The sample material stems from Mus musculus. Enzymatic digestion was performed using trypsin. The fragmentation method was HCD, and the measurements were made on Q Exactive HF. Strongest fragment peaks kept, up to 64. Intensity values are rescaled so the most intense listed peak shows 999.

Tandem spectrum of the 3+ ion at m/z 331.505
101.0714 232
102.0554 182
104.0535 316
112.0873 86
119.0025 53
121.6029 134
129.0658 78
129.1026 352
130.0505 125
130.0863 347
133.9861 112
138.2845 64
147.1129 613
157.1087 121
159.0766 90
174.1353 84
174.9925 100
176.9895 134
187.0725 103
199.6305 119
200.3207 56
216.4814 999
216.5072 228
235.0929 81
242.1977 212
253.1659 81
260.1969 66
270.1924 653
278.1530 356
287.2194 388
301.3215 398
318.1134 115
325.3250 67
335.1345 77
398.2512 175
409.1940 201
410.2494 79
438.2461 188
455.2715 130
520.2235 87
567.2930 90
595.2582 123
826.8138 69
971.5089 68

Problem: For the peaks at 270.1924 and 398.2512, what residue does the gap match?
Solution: Difference 128.0588, in line with glutamine (Q) (residue mass 128.0586).

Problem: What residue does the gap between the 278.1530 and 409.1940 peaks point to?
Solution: The separation is 131.0410, consistent with methionine (M) at residue mass 131.0405.

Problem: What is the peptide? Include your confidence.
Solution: {"RLQGEMMK": "99%"}

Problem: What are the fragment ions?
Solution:
- b2, 270.1924
- y1, 147.1129
- y2, 278.1530
- y1-18, 129.1026
- y1-17, 130.0863
- immonium M, 104.0535
- immonium Q, 101.0714
- a2, 242.1977
- y3, 409.1940
- b4-17, 438.2461
- immonium E, 102.0554
- b3, 398.2512
- b4, 455.2715
- y5, 595.2582
- b3^2, 199.6305
- int. GEM, 318.1134
- int. GE, 187.0725
- b5-17, 567.2930
- int. GE-28, 159.0766
- y4-18, 520.2235
- immonium R-17, 112.0873
- b2-17, 253.1659

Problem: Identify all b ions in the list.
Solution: b2, b3 and b4.

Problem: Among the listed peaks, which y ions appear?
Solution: y1, y2, y3 and y5.

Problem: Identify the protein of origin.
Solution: Vesicle-associated membrane protein-associated protein A (Vapa, Q9WV55), residues 181 to 188.